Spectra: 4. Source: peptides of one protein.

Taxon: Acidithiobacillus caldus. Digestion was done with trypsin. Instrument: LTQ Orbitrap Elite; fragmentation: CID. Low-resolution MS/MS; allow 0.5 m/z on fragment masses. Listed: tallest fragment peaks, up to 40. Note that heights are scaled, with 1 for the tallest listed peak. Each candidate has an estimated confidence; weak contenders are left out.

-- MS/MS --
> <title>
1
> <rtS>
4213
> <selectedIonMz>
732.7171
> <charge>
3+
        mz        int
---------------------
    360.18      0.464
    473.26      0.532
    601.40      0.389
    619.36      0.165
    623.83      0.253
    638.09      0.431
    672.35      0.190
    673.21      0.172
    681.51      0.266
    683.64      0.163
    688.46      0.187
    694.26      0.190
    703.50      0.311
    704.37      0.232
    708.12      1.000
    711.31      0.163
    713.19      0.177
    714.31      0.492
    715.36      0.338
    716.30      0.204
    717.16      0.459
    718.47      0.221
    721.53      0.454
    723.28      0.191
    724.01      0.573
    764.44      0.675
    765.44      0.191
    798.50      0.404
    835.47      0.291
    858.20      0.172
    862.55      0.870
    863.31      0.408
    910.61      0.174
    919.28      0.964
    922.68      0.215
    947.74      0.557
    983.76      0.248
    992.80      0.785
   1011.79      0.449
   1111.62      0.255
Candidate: LVFAIHGPFEYSAYQLGQR
Assignment confidence: 99%
Close rivals: none found
Labelled peaks: y3 +GQR = 360.18, y4 +L = 473.26, y5 +Q = 601.40, y6 +Y = 764.44, y17++ = 992.80, b10 = 1111.62, b11++ +Y = 638.09, b13++ +SA = 717.16, b14++ +Y = 798.50, b15++ +Q = 862.55, b17++ +LG = 947.74, b18++ +Q = 1011.79, y17-H2O++ = 983.76, b12-H2O++ or y11-H2O++ = 672.35, y7 or b8 = 835.47, b16++ or y16++ = 919.28, y6 M+1 = 765.44

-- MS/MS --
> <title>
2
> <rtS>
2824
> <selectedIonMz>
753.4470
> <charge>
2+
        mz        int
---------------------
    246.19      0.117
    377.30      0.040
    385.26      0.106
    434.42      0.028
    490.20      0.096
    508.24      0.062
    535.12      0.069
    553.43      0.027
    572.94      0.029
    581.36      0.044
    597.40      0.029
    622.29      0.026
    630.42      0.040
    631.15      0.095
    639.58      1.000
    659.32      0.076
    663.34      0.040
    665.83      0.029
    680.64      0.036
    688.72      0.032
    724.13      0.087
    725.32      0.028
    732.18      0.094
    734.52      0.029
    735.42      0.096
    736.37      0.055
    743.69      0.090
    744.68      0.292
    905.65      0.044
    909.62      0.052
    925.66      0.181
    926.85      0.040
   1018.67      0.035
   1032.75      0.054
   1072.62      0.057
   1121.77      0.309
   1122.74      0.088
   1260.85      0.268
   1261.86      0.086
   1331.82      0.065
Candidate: IDRPVPQVLIEAR
Assignment confidence: 99%
Close rivals: none found
Labelled peaks: y2 +AR = 246.19, y8 = 925.66, y10 +PV = 1121.77, y11++ +R = 639.58, b3 +IDR = 385.26, b5 +PV = 581.36, b8 +PQV = 905.65, b9 +L = 1018.67, b11 +IE = 1260.85, b12 +A = 1331.82, y11-H2O++ = 630.42, a5 = 553.43, prec-H2O++ = 744.68, y8 M+1 = 926.85, y10 M+1 = 1122.74, b11 M+1 = 1261.86

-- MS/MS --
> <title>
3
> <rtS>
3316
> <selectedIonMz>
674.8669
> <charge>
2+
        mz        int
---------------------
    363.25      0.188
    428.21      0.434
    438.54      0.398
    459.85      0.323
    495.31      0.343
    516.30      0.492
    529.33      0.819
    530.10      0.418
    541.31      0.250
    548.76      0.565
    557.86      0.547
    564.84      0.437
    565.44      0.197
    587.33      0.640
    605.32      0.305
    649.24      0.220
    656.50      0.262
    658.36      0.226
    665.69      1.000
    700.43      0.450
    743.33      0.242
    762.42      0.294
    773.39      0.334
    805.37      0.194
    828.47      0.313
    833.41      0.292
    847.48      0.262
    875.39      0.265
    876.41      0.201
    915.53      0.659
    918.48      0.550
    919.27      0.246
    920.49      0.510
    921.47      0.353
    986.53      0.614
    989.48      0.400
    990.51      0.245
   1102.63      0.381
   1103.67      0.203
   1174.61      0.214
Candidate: YAQASQIADLLR
Assignment confidence: 99%
Close rivals: none found
Labelled peaks: y4 = 516.30, y5 +A = 587.33, y6 +I = 700.43, y7 +Q = 828.47, y8 +S = 915.53, y9 +A = 986.53, y10++ +Q = 557.86, b3 +YAQ = 363.25, b6 +ASQ = 649.24, b7 +I = 762.42, b8 +A = 833.41, b11 +DLL = 1174.61, a8 = 805.37, prec-H2O++ = 665.69

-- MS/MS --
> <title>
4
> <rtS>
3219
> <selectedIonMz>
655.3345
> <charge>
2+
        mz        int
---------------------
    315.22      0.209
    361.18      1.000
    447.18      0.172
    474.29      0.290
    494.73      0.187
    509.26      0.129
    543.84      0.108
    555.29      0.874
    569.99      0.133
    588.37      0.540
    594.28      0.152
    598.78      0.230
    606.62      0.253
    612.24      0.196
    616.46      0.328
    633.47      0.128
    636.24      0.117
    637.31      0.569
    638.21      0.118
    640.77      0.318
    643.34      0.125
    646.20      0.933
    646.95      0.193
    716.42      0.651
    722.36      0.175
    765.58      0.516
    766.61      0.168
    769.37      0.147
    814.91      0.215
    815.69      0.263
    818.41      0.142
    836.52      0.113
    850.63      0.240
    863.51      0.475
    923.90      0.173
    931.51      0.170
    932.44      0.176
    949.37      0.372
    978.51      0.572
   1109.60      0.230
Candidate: LSMDFQNISVR
Assignment confidence: 99%
Close rivals: none found
Labelled peaks: y3 +SVR = 361.18, y4 +I = 474.29, y5 +N = 588.37, y6 +Q = 716.42, y7 +F = 863.51, y8 +D = 978.51, y9 +M = 1109.60, y9++ = 555.29, y10++ +S = 598.78, b4 = 447.18, b5 +F = 594.28, b6 +Q = 722.36, b7 +N = 836.52, b8 +I = 949.37, b7-H2O = 818.41, b8-H2O = 931.51, b8-NH3 = 932.44, prec-H2O++ = 646.20

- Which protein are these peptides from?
  Fimbrial protein (BAE30_09295, A0A1E7YUJ3).

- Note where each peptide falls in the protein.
  LVFAIHGPFEYSAYQLGQR (82-100), LSMDFQNISVR (123-133), YAQASQIADLLR (225-236), IDRPVPQVLIEAR (307-319).

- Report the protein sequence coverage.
  Coverage 9% (55/602 residues).